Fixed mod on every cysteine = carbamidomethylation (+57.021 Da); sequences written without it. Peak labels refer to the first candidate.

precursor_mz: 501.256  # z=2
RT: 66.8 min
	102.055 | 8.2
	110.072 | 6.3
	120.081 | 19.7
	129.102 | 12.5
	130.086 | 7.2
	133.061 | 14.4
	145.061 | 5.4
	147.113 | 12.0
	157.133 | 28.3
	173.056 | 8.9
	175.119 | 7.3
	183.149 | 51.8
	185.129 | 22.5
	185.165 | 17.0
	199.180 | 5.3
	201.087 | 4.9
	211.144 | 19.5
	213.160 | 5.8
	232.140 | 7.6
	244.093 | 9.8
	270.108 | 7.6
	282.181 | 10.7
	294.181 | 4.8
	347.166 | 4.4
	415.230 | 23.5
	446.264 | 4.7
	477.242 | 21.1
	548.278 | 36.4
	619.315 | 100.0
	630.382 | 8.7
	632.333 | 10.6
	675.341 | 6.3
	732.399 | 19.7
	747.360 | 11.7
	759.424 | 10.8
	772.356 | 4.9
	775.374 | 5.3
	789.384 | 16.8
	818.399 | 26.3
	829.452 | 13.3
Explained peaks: 619.32 is y6, 548.28 is y5, 415.23 is y8^2, 477.24 is y4, 732.40 is y7, 829.45 is y8, 282.18 is internal PIA, 173.06 is b1, 102.06 is imm(E), 270.11 is b2, 175.12 is y1, 145.06 is a1
Candidates:
1. (carb)-EPIAASTNR, secure
Modifications: carbamylation on the N-terminus
Elemental formula: C40H68N14O16
Calculated monoisotopic mass: 1000.4938 Da
Explained intensity: 42%
Cleavages seen: 6 of 8
Species: Homo sapiens
Precursor neutral mass: 1000.497 Da

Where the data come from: The sample was sourced from Homo sapiens. Conditions of this sample: material: cell line; strain: KURAMOCHI. enzyme=trypsin. The data were collected using HCD fragmentation.